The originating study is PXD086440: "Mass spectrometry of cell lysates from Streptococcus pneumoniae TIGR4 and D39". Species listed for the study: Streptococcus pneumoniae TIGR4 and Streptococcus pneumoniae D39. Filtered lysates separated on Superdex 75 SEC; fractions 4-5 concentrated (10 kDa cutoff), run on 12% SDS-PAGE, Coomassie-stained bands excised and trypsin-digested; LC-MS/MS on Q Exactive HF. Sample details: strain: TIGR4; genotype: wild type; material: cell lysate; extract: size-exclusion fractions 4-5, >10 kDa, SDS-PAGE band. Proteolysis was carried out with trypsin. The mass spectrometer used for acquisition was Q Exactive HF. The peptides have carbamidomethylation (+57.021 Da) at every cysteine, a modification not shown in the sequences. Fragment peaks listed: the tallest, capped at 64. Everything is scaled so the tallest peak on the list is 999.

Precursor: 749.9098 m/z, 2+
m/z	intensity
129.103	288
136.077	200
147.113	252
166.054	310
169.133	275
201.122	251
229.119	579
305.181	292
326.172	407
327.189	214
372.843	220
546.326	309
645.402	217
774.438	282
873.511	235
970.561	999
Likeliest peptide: IDVSNPVEVGAIASK - confident
Modifications: none
Chemical formula: C65H111N17O23
Calculated mass: 1497.8039 Da
Precursor mass error: +0.8 ppm
Intensity explained: 77%
Cleavages seen: 8 of 14
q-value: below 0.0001
Species: Streptococcus pneumoniae
Neutral mass: 1497.805 Da
Order taken from the database: I1-D2, V3-N5, G10-I12, A13-S14
Peaks accounted for:
129.103	288	y(1)-H2O
136.077	200	n/a
147.113	252	y(1)
166.054	310	n/a
169.133	275	n/a
201.122	251	a(2)
229.119	579	b(2)
305.181	292	y(3)
326.172	407	int(PVE)
327.189	214	n/a
372.843	220	n/a
546.326	309	y(6)
645.402	217	y(7)
774.438	282	y(8)
873.511	235	y(9)
970.561	999	y(10)